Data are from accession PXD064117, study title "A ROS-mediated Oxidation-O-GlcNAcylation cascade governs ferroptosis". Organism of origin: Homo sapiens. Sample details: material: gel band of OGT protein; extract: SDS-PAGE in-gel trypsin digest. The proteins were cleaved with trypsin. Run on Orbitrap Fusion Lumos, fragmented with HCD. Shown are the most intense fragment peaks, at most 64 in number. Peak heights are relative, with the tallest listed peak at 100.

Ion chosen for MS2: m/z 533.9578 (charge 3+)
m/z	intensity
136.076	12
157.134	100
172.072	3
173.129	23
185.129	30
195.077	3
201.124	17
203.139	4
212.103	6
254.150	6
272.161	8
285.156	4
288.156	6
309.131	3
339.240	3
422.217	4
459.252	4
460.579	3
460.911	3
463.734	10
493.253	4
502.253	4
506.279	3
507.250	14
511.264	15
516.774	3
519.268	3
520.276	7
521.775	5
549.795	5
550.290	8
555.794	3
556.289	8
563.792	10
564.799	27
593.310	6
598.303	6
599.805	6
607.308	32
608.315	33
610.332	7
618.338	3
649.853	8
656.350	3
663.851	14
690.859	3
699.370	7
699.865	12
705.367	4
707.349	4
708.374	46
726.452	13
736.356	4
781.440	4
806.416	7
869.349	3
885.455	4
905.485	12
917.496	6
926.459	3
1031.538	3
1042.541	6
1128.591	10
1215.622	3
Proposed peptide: ALSLSPNHAVVHGNLA
Probability correct: 0.99
Formula: C70H114N22O21
Monoisotopic mass: 1598.8529 Da
Bonds covered: 9 of 15
From protein: UDP-N-acetylglucosamine--peptide N-acetylglucosaminyltransferase 110 kDa subunit (OGT, O15294)
Residues: 251-266
Organism: Homo sapiens
Neutral mass: 1598.852 Da
Cleavage: one end was not made by the enzyme
Stretches of unproven order: A1-L2, H8-V10, H12-N14, L15-A16
Marked peaks:
- 203.139: y2
- 511.264: y5
- 610.332: y6
- 917.496: y9
- 459.252: y9^2+
- 1031.538: y10
- 1128.591: y11
- 564.799: y11^2+
- 1215.622: y12
- 608.315: y12^2+
- 708.374: y14^2+
- 185.129: b2
- 272.161: b3
- 699.370: b14^2+
- 593.310: y6-NH3
- 556.289: y11-NH3^2+
- 599.805: y12-NH3^2+
- 656.350: y13-NH3^2+
- 699.865: y14-NH3^2+
- 254.150: b3-H2O
- 690.859: b14-NH3^2+
- 157.134: a2
- 172.072: int. GN
- 173.129: int. LS-CO
- 201.124: int. LS
- 212.103: int. PN
- 285.156: int. GNL
- 288.156: int. SLS
- 309.131: int. HGN
- 422.217: int. NHAV
- 519.268: int. PNHAV
- 618.338: int. PNHAVV